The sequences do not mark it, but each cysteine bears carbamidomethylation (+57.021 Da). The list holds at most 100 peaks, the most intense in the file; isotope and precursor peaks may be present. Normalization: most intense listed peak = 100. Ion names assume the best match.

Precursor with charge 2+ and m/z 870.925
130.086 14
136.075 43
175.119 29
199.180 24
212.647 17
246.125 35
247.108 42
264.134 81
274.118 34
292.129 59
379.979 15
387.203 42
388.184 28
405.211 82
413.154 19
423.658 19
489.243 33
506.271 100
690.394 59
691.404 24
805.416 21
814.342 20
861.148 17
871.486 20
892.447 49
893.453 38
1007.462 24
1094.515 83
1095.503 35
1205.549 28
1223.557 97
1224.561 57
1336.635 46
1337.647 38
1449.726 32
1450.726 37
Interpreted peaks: 175.119: y1+ +R, 506.271: y4+ +PFS, 690.394: y6+ +AL, 805.416: y7+ +D, 892.447: y8+ +S, 1007.462: y9+ +D, 1094.515: y10+ +S, 1223.557: y11+ +E, 1336.635: y12+ +L, 1449.726: y13+ +L, 292.129: b2+ +QY, 405.211: b3+ +L, 489.243: y4-NH3+, 1205.549: y11-H2O+, 274.118: b2-H2O+, 387.203: b3-H2O+, 388.184: b3-NH3+, 264.134: a2+, 136.075: Imm-Y, 691.404: y6+ 13C, 893.453: y8+ 13C, 1224.561: y11+ 13C, 1337.647: y12+ 13C, 1450.726: y13+ 13C
Call: QYLLESDSDALPFSR
Probability: 0.99
Could also be: none in contention
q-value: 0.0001

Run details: Peptides were generated by digestion with trypsin. Mass spectrometer: Q Exactive. Fragmentation method: HCD.